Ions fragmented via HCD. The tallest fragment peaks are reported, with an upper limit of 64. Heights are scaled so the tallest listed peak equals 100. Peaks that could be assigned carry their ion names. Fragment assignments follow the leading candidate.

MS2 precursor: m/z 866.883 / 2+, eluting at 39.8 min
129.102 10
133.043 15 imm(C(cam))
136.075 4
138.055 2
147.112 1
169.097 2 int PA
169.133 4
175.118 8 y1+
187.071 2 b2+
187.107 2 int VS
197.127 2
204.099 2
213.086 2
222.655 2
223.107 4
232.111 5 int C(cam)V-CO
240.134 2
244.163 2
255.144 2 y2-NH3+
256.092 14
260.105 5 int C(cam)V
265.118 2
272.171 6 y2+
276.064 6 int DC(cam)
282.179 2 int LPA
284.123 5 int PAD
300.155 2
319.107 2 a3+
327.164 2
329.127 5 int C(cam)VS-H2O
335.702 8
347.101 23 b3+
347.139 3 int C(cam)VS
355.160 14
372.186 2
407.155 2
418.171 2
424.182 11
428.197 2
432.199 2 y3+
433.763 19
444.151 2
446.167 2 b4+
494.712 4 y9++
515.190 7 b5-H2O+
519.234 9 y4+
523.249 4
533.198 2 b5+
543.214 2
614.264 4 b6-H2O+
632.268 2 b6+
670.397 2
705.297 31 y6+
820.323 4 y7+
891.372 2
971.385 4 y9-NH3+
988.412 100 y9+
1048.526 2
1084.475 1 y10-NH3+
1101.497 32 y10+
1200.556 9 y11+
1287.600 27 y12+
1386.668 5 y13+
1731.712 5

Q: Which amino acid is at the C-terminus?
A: Arginine, R.

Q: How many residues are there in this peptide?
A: 16 residues in total.

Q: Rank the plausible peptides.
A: ADC(cam)VSVLPADGESC(cam)PR
ID confidence: 99%